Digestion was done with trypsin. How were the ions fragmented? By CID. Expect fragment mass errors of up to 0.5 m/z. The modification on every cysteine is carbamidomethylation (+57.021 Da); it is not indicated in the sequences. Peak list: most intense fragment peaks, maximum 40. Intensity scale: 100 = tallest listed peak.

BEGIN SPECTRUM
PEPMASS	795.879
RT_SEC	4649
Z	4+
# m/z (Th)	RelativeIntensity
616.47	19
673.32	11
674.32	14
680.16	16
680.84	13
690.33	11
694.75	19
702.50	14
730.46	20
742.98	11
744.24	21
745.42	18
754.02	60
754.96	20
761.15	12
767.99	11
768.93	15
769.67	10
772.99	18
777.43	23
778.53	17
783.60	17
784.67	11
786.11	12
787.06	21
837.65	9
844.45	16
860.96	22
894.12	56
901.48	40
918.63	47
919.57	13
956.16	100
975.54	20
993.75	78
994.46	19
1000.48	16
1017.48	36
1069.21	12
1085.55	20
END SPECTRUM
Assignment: MALWYEHLGMLDDVFQRPESVECVQK [secure, 99%]
Bonds covered: 8 of 25
Order taken from the database: Y5-L8, G9-L11, D13-V14, F15-K26
What each peak is: 673.32 b11++, 754.02 y12++, 860.96 y14++, 894.12 y22+++, 918.63 y15++, 956.16 y23+++, 993.75 y24+++, 1017.48 y25+++, 1069.21 y18++